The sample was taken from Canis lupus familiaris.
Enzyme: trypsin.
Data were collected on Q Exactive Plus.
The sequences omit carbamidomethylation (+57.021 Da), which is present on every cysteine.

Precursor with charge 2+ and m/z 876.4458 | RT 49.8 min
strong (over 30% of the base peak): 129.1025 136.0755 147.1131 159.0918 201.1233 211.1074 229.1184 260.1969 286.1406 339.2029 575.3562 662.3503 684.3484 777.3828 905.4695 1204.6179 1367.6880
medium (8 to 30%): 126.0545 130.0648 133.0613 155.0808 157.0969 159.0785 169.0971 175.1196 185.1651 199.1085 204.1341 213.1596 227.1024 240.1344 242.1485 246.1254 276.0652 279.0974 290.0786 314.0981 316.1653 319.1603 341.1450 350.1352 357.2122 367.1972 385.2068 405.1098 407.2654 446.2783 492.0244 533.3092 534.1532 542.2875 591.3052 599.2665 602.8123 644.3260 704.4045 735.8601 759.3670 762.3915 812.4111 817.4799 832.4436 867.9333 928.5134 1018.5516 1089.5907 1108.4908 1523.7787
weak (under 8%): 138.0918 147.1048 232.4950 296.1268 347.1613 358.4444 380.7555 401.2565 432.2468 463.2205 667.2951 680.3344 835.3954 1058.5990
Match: EVGVYDALKDESWLK (0.99)
Elemental formula: C80H122N18O26; Matched intensity: 60%; Protein match: Malate dehydrogenase 1 (MDH1, A0A8I3P822); Residues: 206-220; Precursor neutral mass: 1750.877 Da
Fragment annotation: {"y1-H2O": 129.1025, "a2": 201.1233, "imm. W": 159.0918, "y1": 147.1131, "b3": 286.1406, "y11": 1367.6880, "y7": 905.4695, "y2": 260.1969, "y10": 1204.6179, "y11++": 684.3484, "imm. Y": 136.0755, "b2-H2O": 211.1074, "y5": 662.3503, "b2": 229.1184, "y6": 777.3828, "a4": 357.2122, "b4-H2O": 367.1972, "y9": 1089.5907, "y8": 1018.5516, "y6-H2O": 759.3670, "y13++": 762.3915, "y4": 533.3092, "internal-VG": 157.0969, "y13": 1523.7787, "internal-YDA": 350.1352, "b4": 385.2068, "y10++": 602.8123, "precursor-NH3++": 867.9333, "internal-YD": 279.0974, "y3": 446.2783, "internal-YDAL": 463.2205}